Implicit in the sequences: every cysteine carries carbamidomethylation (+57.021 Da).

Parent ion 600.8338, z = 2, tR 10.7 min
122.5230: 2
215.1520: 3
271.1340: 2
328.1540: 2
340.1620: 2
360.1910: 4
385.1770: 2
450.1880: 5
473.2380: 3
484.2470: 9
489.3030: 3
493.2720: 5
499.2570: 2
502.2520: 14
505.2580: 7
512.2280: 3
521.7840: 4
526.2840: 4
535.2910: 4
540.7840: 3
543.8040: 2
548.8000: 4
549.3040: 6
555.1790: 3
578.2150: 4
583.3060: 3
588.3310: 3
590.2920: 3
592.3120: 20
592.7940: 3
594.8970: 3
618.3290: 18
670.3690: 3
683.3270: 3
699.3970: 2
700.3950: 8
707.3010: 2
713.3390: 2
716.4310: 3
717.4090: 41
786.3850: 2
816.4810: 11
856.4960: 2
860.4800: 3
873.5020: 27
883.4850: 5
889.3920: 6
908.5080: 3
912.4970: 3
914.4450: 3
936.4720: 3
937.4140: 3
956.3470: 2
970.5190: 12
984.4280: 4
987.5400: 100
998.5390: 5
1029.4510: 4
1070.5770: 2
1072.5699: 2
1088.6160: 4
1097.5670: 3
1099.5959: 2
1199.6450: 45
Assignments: 505.2580: y4+, 618.3290: y5+, 717.4090: y6+, 816.4810: y7+, 873.5020: y8+, 987.5400: y9+, 543.8040: y10++, 328.1540: b3+, 385.1770: b4+, 484.2470: b5+, 583.3060: b6+, 699.3970: y6-H2O+, 700.3950: y6-NH3+, 970.5190: y9-NH3+, 535.2910: y10-NH3++, 592.3120: p-NH3++
Plausible peptides:
  NVNGVVIDDKK | almost certain
Modified residues: none | Chemical formula: C51H89N15O18 | Precursor mass error: +1.7 ppm | Bonds covered: 7 of 10

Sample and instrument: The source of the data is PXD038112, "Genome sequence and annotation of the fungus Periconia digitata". Sampled organism(s): Periconia digitata. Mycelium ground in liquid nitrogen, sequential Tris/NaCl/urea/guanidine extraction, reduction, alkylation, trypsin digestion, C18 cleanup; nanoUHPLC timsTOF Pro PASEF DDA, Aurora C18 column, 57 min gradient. Sample conditions: strain: Y3 (CNCM I-4278); material: mycelium. Enzymatic digestion was performed using trypsin. Instrument | timsTOF Pro.